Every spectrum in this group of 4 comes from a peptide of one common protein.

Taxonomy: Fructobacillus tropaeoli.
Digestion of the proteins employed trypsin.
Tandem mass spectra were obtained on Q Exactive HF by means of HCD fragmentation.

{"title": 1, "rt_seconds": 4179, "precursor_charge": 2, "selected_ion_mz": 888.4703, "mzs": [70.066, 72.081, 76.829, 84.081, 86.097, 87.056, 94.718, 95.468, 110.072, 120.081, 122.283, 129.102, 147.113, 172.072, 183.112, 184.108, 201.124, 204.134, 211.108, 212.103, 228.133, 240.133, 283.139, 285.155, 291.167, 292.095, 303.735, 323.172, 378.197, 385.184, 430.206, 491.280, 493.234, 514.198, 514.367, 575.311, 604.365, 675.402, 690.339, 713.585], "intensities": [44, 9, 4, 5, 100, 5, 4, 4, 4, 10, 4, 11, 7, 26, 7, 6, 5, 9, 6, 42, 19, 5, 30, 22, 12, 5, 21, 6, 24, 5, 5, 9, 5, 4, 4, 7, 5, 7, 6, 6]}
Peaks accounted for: 147.113 (y1 +K) | 204.134 (y2 +G) | 291.167 (y3 +S) | 378.197 (y4 +S) | 491.280 (y5 +L) | 604.365 (y6 +L) | 675.402 (y7 +A) | 228.133 (b2 +IN) | 129.102 (y1-H2O) | 211.108 (b2-NH3) | 493.234 (b5-NH3) | 183.112 (int(SL-H2O)) | 184.108 (int(NP-CO)) | 201.124 (int(SL)) | 212.103 (int(NP)) | 283.139 (int(PNA)) | 430.206 (int(PNAF)) | 70.066 (immonium P) | 84.081 (immonium K-NH3) | 86.097 (immonium L/I) | 87.056 (immonium N) | 120.081 (immonium F)
ID: INPNAFEDSLALLSSGK, probability 90%

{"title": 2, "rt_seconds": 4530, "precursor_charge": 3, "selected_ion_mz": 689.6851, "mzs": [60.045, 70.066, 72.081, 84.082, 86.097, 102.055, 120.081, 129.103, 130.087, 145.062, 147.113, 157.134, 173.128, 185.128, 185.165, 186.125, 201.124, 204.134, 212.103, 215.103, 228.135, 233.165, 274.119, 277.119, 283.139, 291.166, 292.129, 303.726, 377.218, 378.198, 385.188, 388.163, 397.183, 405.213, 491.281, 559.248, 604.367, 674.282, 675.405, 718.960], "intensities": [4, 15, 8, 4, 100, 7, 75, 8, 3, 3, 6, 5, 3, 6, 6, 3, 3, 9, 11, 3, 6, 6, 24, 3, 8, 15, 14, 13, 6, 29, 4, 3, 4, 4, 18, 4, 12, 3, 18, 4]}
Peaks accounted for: 147.113 (y1 +K) | 204.134 (y2 +G) | 291.166 (y3 +S) | 378.198 (y4 +S) | 491.281 (y5 +L) | 604.367 (y6 +L) | 675.405 (y7 +A) | 145.062 (b2 +GS) | 292.129 (b3 +F) | 405.213 (b4 +I) | 129.103 (y1-H2O) | 130.087 (y1-NH3) | 186.125 (y2-H2O) | 274.119 (b3-H2O) | 377.218 (a4) | 157.134 (int(LA-CO)) | 173.128 (int(SL-CO)) | 185.128 (int(LA)) | 201.124 (int(SL)) | 212.103 (int(NP)) | 228.135 (int(IN)) | 277.119 (int(FE)) | 283.139 (int(PNA)) | 397.183 (int(NPNA)) | 559.248 (int(PNAFE)) | 674.282 (int(PNAFED)) | 60.045 (immonium S) | 70.066 (immonium P) | 84.082 (immonium K-NH3) | 86.097 (immonium L/I) | 102.055 (immonium E) | 120.081 (immonium F)
ID: GSFINPNAFEDSLALLSSGK, probability 99%

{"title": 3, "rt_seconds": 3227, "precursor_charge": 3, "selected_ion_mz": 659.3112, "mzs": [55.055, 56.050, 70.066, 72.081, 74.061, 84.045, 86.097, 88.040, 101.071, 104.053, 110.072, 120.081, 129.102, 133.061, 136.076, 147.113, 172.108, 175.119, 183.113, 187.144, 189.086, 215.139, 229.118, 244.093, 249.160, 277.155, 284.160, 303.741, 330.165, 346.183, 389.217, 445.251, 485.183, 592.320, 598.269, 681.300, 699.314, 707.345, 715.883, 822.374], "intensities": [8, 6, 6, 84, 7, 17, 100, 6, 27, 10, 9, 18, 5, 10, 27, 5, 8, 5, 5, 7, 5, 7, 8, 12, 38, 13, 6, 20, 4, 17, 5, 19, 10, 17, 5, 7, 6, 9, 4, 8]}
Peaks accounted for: 175.119 (y1 +R) | 346.183 (y3 +NG) | 445.251 (y4 +V) | 592.320 (y5 +F) | 707.345 (y6 +D) | 822.374 (y7 +D) | 485.183 (b4) | 598.269 (b5 +L) | 699.314 (b6 +T) | 681.300 (b6-H2O) | 187.144 (int(LT-CO)) | 215.139 (int(LT)) | 229.118 (int(LD)) | 244.093 (int(DQ)) | 330.165 (int(TLD)) | 72.081 (immonium V) | 74.061 (immonium T) | 84.045 (immonium E-H2O) | 86.097 (immonium L/I) | 88.040 (immonium D) | 101.071 (immonium Q) | 104.053 (immonium M) | 110.072 (immonium H) | 120.081 (immonium F)
ID: MSHELTLDQVDDFVNGR, probability 99%

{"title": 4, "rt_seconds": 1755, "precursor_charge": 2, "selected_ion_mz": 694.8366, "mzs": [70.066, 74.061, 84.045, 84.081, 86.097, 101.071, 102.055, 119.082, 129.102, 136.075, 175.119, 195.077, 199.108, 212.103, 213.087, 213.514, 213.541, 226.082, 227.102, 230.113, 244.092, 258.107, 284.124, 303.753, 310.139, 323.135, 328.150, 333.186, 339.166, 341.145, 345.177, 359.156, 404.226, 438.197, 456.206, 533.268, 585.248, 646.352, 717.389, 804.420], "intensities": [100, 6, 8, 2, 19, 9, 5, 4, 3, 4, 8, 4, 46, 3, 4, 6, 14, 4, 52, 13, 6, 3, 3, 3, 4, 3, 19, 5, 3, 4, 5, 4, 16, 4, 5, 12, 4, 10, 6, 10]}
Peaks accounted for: 175.119 (y1 +R) | 333.186 (y3 +SA) | 404.226 (y4 +A) | 533.268 (y5 +E) | 646.352 (y6 +I) | 717.389 (y7 +A) | 804.420 (y8 +S) | 227.102 (b2 +PE) | 328.150 (b3 +T) | 456.206 (b4 +Q) | 585.248 (b5 +E) | 310.139 (b3-H2O) | 438.197 (b4-H2O) | 199.108 (a2) | 212.103 (int(TQ-H2O)) | 230.113 (int(TQ)) | 258.107 (int(QE)) | 341.145 (int(ETQ-H2O)) | 359.156 (int(ETQ)) | 70.066 (immonium P) | 74.061 (immonium T) | 84.045 (immonium E-H2O) | 86.097 (immonium L/I) | 101.071 (immonium Q) | 102.055 (immonium E)
ID: PETQESAIEASAR, probability 99%

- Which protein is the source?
  Threonine dehydrogenase or Mannitol dehydrogenase (Mdh) (FTRO_0013510, A0A3F3GZ18).

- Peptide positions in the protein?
  PETQESAIEASAR (236-248), GSFINPNAFEDSLALLSSGK (280-299), INPNAFEDSLALLSSGK (283-299), MSHELTLDQVDDFVNGR (306-322).

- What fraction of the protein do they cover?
  Sequence coverage: 50/338 residues, 15%.